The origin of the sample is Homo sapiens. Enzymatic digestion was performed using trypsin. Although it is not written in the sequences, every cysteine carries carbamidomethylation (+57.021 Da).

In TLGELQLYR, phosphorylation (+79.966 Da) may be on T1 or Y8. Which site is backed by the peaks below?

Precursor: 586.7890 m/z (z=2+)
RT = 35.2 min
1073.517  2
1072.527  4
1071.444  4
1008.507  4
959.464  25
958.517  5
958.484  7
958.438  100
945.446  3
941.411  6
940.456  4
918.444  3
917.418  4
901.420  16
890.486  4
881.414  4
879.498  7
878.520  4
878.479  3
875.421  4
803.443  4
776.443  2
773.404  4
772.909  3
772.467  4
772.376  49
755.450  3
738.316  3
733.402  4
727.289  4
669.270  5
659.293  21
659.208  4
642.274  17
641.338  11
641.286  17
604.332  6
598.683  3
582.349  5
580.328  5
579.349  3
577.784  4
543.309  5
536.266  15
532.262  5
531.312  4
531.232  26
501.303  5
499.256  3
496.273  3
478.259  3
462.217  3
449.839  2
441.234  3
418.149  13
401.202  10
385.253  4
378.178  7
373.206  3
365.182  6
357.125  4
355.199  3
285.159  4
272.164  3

Localization to Y8 is in line with y3 at 531.232, y5 at 772.376 and y7 at 958.438; localization to T1 is not. Site = Y8; peptide = TLGELQLY(+79.97)R.

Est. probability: 99%
Fragment assignments:
| m/z | ion |
|---|---|
| 272.16 | b3 |
| 373.21 | a4 |
| 378.18 | y5-NH3^2+ |
| 401.20 | b4 |
| 418.15 | y2 |
| 496.27 | b5-H2O |
| 531.23 | y3 |
| 536.27 | y8^2+ |
| 577.78 | prec-H2O^2+ |
| 659.29 | y4 |
| 772.38 | y5 |
| 901.42 | y6 |
| 941.41 | y7-NH3 |
| 958.44 | y7 |